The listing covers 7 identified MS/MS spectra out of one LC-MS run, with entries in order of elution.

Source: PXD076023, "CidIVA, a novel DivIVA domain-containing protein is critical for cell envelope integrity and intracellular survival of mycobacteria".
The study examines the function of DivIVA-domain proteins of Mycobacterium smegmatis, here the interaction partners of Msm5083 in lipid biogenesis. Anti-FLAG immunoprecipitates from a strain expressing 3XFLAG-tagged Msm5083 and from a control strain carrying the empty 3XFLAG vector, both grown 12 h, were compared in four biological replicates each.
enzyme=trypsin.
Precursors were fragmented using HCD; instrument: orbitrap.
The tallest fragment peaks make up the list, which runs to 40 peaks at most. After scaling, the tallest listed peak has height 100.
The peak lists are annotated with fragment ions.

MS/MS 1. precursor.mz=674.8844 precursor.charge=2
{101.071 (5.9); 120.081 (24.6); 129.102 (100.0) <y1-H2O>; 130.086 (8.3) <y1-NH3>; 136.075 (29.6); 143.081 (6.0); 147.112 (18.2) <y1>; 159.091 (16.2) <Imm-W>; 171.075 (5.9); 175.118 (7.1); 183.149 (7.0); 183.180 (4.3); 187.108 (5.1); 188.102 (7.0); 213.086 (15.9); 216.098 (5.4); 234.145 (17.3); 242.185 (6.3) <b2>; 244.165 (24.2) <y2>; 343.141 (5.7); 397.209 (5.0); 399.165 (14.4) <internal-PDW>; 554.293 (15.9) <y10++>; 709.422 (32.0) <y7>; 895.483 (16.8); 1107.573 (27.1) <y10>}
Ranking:
  KLPDWPTGPLPK [highly likely, 90%]

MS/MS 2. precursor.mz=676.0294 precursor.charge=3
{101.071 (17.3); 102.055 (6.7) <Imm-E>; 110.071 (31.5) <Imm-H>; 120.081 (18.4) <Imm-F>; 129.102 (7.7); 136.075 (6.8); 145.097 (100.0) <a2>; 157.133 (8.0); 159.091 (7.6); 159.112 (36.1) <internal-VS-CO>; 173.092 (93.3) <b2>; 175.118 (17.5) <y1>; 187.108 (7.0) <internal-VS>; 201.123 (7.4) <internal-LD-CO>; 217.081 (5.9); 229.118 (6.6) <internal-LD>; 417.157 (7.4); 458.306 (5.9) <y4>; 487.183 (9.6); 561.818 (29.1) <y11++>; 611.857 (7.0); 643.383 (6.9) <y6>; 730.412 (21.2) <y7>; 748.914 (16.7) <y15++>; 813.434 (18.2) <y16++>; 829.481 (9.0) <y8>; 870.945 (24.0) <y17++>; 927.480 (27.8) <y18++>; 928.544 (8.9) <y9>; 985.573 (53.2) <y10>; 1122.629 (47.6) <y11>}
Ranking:
  TALDEFGAVHGVVSNAGILR [almost certain, 99%]

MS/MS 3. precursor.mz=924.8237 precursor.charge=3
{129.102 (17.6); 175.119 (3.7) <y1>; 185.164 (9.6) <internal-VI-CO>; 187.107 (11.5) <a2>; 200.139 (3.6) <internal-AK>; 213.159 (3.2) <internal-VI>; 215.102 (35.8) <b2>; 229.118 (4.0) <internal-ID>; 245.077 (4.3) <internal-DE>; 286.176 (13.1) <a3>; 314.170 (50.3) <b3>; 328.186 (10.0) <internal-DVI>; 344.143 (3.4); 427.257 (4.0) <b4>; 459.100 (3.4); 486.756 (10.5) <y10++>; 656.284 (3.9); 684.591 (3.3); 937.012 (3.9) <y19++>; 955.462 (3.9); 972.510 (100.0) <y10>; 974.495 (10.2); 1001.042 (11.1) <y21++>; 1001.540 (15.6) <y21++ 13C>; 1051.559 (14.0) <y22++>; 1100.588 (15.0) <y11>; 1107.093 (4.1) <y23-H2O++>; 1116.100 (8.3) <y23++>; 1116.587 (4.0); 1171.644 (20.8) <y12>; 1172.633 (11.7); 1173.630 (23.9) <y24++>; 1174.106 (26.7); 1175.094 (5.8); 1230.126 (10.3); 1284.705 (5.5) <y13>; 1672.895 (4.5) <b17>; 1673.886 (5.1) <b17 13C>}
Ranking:
  VDVIDETGATVSSTLLAKPPSTSAVASR [highly likely, 90%]

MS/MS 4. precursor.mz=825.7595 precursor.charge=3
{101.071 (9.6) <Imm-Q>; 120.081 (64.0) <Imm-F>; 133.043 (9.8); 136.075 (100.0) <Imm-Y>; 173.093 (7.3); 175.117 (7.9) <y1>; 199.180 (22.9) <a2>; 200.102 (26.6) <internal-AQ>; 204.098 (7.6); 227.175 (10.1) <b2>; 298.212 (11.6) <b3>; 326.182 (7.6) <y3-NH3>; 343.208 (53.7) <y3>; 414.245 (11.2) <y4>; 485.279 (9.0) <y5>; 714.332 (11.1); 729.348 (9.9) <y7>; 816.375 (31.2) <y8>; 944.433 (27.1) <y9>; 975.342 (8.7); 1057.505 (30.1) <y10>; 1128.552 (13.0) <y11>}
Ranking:
  LLAANAAAAAFYAQALQSDEAAPAR [highly likely, 90%]

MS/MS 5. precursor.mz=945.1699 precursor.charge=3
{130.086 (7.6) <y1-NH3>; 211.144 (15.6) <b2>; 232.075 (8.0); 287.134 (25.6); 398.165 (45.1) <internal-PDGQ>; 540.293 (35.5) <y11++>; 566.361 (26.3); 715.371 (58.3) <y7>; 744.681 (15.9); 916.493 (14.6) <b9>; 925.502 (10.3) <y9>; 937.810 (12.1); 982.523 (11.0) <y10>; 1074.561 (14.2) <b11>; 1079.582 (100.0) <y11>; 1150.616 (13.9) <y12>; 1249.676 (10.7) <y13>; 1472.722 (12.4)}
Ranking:
  LPASGMLFVGTPDGQIVAPGPLPSNQAAK [highly likely, 90%]

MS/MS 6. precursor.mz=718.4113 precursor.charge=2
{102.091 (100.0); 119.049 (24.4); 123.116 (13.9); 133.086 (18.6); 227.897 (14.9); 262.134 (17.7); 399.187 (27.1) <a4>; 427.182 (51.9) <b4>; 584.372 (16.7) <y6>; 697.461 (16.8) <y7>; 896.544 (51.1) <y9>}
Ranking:
  (pyro)-QSDLIAQIAGPLVK [highly likely, 90%]

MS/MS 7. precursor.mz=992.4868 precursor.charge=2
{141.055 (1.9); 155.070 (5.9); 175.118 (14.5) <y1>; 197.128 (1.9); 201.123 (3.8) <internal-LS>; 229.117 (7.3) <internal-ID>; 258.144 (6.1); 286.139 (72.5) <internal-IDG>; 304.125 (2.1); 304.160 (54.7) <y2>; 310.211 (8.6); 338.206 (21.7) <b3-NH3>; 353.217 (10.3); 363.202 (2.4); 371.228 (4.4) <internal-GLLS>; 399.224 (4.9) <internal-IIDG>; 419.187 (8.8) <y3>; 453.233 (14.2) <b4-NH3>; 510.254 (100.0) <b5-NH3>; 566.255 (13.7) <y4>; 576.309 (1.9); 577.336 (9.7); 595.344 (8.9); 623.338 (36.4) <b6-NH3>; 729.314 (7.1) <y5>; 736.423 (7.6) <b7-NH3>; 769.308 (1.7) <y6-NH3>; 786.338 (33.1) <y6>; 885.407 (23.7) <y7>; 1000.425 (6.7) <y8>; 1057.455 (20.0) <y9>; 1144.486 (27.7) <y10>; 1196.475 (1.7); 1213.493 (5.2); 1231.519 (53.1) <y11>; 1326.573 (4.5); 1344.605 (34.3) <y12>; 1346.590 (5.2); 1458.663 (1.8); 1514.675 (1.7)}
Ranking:
  QIIDGLLSSGDVGYFDER [almost certain, 99%]